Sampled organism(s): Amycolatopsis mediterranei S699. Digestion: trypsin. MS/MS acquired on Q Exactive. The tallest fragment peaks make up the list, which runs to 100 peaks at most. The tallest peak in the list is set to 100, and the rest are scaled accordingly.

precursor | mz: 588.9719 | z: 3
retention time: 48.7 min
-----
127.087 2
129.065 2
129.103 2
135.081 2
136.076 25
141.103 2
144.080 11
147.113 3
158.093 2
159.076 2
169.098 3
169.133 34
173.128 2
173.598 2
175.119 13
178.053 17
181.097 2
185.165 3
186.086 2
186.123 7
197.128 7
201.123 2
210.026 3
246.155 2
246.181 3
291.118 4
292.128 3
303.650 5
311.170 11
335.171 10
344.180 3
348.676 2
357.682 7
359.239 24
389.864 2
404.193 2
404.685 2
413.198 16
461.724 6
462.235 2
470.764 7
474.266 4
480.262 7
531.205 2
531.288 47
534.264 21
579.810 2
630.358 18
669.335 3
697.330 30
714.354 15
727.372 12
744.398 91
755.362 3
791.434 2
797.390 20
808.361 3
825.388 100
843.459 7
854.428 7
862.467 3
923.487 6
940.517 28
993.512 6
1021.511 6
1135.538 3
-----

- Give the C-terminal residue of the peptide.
  Residue: arginine (R).

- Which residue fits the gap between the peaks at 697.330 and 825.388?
  The gap comes to 128.058. The residue that fits is glutamine (Q), residue mass 128.059.

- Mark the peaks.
  * 175.119 = y1
* 246.155 = y2
* 359.239 = y3
* 474.266 = y4
* 531.288 = y5
* 630.358 = y6
* 744.398 = y7
* 843.459 = y8
* 940.517 = y9
* 470.764 = y9(2+)
* 534.264 = b4
* 697.330 = b5
* 825.388 = b6
* 413.198 = b6(2+)
* 461.724 = b7(2+)
* 1021.511 = b8
* 158.093 = y1-NH3
* 727.372 = y7-NH3
* 923.487 = y9-NH3
* 144.080 = b2-NH3(2+)
* 808.361 = b6-NH3
* 404.193 = b6-H2O(2+)
* 404.685 = b6-NH3(2+)
* 669.335 = a5
* 797.390 = a6
* 993.512 = a8
* 169.133 = internal PV-CO
* 197.128 = internal PV
* 292.128 = internal YQ
* 311.170 = internal PVN
* 136.076 = imm(Y)

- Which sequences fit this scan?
  FRTEYQPVNVGDIAR
Confidence in the match: confident, 99%